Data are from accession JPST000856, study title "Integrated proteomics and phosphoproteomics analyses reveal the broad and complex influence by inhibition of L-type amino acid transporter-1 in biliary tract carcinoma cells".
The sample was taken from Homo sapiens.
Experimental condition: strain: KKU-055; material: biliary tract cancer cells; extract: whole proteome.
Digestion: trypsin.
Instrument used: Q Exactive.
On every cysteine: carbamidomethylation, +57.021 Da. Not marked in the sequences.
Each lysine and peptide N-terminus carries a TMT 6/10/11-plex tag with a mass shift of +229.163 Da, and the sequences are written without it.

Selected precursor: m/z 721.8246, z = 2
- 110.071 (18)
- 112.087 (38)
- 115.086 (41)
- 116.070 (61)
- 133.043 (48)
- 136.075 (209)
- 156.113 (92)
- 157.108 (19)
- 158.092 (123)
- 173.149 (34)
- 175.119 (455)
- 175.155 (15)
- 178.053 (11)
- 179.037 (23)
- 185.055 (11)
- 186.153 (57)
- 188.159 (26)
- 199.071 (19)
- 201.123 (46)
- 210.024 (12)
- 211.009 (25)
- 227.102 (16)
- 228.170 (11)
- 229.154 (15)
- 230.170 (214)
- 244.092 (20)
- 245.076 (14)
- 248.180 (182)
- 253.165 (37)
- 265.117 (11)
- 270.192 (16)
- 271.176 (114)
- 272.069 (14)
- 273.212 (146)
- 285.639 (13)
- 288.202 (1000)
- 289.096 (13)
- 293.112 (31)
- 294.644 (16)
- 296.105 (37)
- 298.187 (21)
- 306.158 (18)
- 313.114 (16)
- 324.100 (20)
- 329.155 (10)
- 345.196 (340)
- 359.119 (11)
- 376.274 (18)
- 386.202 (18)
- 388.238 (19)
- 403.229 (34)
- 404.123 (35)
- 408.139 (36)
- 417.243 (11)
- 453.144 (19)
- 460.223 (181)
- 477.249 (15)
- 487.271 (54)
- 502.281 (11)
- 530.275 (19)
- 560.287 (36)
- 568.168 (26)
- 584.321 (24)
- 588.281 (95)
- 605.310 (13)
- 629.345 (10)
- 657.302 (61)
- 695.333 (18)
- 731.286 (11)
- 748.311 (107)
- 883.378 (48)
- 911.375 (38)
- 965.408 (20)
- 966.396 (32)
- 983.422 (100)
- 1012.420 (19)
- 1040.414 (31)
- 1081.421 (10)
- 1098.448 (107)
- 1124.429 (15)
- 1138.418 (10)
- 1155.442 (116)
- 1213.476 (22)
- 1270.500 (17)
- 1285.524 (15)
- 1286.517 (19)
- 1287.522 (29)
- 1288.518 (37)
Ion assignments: 288.202 -> y2, 175.119 -> y1, 345.196 -> b1, 230.170 -> whole tag, 136.075 -> Imm-Y, 460.223 -> b2, 158.092 -> y1-NH3, 1155.442 -> b7, 271.176 -> y2-NH3, 748.311 -> b4, 1098.448 -> y8, 983.422 -> y7, 588.281 -> b3, 883.378 -> a5, 133.043 -> Imm-C(cam), 911.375 -> b5, 112.087 -> Imm-R-NH3, 296.105 -> int CY-CO, 408.139 -> int YED, 560.287 -> a3, 404.123 -> int DQC, 403.229 -> y3, 966.396 -> y7-NH3, 293.112 -> int YE, 1040.414 -> b6, 568.168 -> int CYED, 244.092 -> int DQ, 324.100 -> int CY, 965.408 -> y7-H2O, 157.108 -> y1-H2O, 453.144 -> int CYE, 1012.420 -> a6, 386.202 -> y3-NH3, 695.333 -> y5, 270.192 -> y2-H2O, 245.076 -> int ED, 289.096 -> int QC, 731.286 -> b4-NH3, 265.117 -> int YE-CO, 1081.421 -> y8-NH3, 1138.418 -> b7-NH3
Best candidate: N(+0.98)DQCYEDIR, 99%
Mods: deamidation on N1 | Error: -0.0 ppm | Share of listed intensity explained: 73% | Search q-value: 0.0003 | From protein: Coronin-1B (CORO1B, Q9BR76) | Protein positions: 22-30 | Organism: Homo sapiens | Observed mass: 1441.635 Da | Order taken from the database: none